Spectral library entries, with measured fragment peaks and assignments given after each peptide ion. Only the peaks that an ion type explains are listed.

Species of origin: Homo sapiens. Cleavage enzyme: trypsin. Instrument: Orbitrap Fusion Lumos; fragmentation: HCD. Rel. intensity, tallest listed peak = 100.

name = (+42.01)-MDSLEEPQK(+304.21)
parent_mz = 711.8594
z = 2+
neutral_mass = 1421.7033
# Ion m/z  I  annotation
146.06  9  a1
173.13  4  internal SL-CO
174.06  16  b1
175.07  4  internal DS-CO
185.06  5  internal DS-H2O
201.12  2  internal SL
203.07  1  internal DS
215.14  2  internal LE-CO
226.12  2  internal PQ
241.08  3  internal EE-H2O
243.13  7  internal LE
259.09  5  internal EE
289.08  13  b2
305.21  3  intact tag
330.17  3  internal SLE
348.12  11  a3
358.11  46  b3-H2O
372.18  2  internal LEE
376.12  25  b3
445.19  2  internal DSLE
451.32  25  y1
461.21  2  a4
471.19  24  b4-H2O
489.20  9  b4
562.35  5  y2-NH3
579.38  11  y2
600.23  1  b5-H2O
618.24  2  b5
658.42  1  y3-H2O
676.43  100  y3
787.46  10  y4-H2O
805.47  9  y4
916.50  3  y5-H2O
934.51  9  y5
1047.60  1  y6
Conf.: 99%

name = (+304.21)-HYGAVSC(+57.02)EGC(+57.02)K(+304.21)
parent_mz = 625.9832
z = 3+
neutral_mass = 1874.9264
# Ion m/z  I  annotation
136.08  15  imm. Y
220.07  2  internal SC(+57.02)-CO
221.09  3  internal YG
221.64  2  b1 2+
248.07  6  internal SC(+57.02)
262.09  4  internal C(+57.02)E-CO
290.08  4  internal C(+57.02)E
292.13  3  internal YGA
303.17  8  b2 2+
305.21  7  intact tag
306.18  5  y2 2+
329.09  3  internal C(+57.02)EG-H2O
331.68  100  b3 2+
347.10  4  internal C(+57.02)EG
367.20  91  b4 2+
377.11  3  internal SC(+57.02)E
414.28  8  a1
416.74  19  b5 2+
442.27  42  b1
451.25  23  b6-H2O 2+
451.32  41  y1
460.25  12  b6 2+
531.26  3  b7-H2O 2+
540.27  3  b7 2+
577.34  2  a2
604.79  2  b8 2+
605.34  9  b2
611.35  20  y2
662.36  14  b3
668.37  61  y3
705.40  10  a4
733.39  37  b4
779.40  8  y4-H2O
797.41  22  y4
804.47  6  a5
832.46  16  b5
901.48  7  b6-H2O
919.50  5  b6
957.44  12  y5
1026.47  3  y6-H2O
1044.48  22  y6
1143.54  2  y7
Conf.: 99%